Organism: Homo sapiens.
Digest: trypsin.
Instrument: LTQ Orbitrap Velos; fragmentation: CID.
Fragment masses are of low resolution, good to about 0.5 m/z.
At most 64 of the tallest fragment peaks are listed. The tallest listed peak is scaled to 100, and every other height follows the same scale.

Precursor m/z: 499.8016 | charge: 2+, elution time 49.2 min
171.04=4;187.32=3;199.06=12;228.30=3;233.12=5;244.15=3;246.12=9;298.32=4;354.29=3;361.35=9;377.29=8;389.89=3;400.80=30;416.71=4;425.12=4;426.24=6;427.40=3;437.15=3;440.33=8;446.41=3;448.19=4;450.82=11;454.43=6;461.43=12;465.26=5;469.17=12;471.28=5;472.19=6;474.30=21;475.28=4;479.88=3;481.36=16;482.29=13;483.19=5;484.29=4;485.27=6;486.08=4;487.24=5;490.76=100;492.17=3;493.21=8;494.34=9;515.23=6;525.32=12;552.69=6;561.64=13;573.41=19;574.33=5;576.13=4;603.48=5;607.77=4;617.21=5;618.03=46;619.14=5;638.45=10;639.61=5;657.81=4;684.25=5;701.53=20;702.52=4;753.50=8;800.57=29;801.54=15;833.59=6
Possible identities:
#1 VVVQVLDAR, very high, 99%
Elemental formula: C44H79N13O13
Theoretical neutral mass: 997.5920 Da
Explained intensity: 50%
Backbone bonds with an ion: 6 of 8
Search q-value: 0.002
From protein: Nucleolar GTP-binding protein 2 (GNL2, Q13823)
Specificity: one end was not made by the enzyme
Order not fixed by the main ion series: A8-R9
Annotation:
171.04=4 = ?;187.32=3 = ?;199.06=12 = b(2);228.30=3 = ?;233.12=5 = ?;244.15=3 = ?;246.12=9 = y(2);298.32=4 = b(3);354.29=3 = ?;361.35=9 = y(3);377.29=8 = ?;389.89=3 = ?;400.80=30 = y(7)^2;416.71=4 = ?;425.12=4 = ?;426.24=6 = b(4);427.40=3 = ?;437.15=3 = ?;440.33=8 = ?;446.41=3 = ?;448.19=4 = ?;450.82=11 = ?;454.43=6 = ?;461.43=12 = ?;465.26=5 = ?;469.17=12 = ?;471.28=5 = ?;472.19=6 = ?;474.30=21 = y(4);475.28=4 = y(4) M+1;479.88=3 = ?;481.36=16 = ?;482.29=13 = ?;483.19=5 = ?;484.29=4 = ?;485.27=6 = ?;486.08=4 = ?;487.24=5 = ?;490.76=100 = parent-18^2;492.17=3 = ?;493.21=8 = ?;494.34=9 = ?;515.23=6 = ?;525.32=12 = b(5);552.69=6 = ?;561.64=13 = ?;573.41=19 = y(5);574.33=5 = y(5) M+1;576.13=4 = ?;603.48=5 = ?;607.77=4 = ?;617.21=5 = ?;618.03=46 = ?;619.14=5 = ?;638.45=10 = b(6);639.61=5 = ?;657.81=4 = ?;684.25=5 = ?;701.53=20 = y(6);702.52=4 = y(6) M+1;753.50=8 = b(7);800.57=29 = y(7);801.54=15 = y(7) M+1;833.59=6 = ?